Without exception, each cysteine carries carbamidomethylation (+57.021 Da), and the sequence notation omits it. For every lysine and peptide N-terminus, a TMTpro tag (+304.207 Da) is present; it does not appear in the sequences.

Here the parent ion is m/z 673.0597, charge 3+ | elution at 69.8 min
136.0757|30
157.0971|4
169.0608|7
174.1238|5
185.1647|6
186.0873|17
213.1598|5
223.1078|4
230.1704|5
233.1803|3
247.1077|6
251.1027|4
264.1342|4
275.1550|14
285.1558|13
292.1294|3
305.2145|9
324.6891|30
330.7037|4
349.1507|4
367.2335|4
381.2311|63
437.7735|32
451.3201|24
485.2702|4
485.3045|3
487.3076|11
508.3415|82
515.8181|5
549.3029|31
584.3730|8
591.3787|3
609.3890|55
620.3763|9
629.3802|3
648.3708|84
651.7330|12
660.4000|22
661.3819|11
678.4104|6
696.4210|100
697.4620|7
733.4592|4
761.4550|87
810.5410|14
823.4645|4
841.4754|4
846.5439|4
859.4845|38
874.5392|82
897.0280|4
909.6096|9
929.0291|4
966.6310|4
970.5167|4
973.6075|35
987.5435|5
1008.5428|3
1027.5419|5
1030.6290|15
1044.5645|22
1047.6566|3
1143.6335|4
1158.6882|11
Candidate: PM[Oxidation]VLLVGQYSTGK
ID confidence: likely, 80%
Competing matches: P[Oxidation]MVLLVGQYSTGK, long shot, 20%
Localization is not certain.
Measured neutral mass: 2016.157 Da
Ions assigned, taking the likeliest candidate: y4+ = 696.4210, b4+ = 761.4550, b3+ = 648.3708, b5+ = 874.5392, y2+ = 508.3415, y3+ = 609.3890, y5+ = 859.4845, b6+ = 973.6075, b2+ = 549.3029, imm(Y) = 136.0757, y1+ = 451.3201, y7+ = 1044.5645, internal GQ = 186.0873, b7+ = 1030.6290, b5-CH4SO+ = 810.5410, internal VGQ = 285.1558, b8+ = 1158.6882, intact tag = 305.2145, b6-CH4SO+ = 909.6096, a3+ = 620.3763, b3-CH4SO+ = 584.3730, b4-CH4SO+ = 697.4620, y4-H2O+ = 678.4104, internal VL-CO = 185.1647, y7-NH3+ = 1027.5419, y6+ = 987.5435, internal VL = 213.1598, internal VG = 157.0971, internal GQY = 349.1507, internal YS = 251.1027, a5+ = 846.5439, y8+ = 1143.6335, b7-CH4SO+ = 966.6310, y6-NH3+ = 970.5167, a4+ = 733.4592, internal YS-CO = 223.1078, y6-H2O++ = 485.2702, y5-H2O+ = 841.4754, internal QY-CO = 264.1342, b2-CH4SO+ = 485.3045, internal QY = 292.1294, y3-H2O+ = 591.3787

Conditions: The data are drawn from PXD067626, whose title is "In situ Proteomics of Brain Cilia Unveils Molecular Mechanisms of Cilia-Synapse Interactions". Sample organism: Mus musculus. The sample: extract: streptavidin-enriched biotinylated proteins; fraction: fraction 11. Proteins were digested with trypsin. Fragmented by HCD.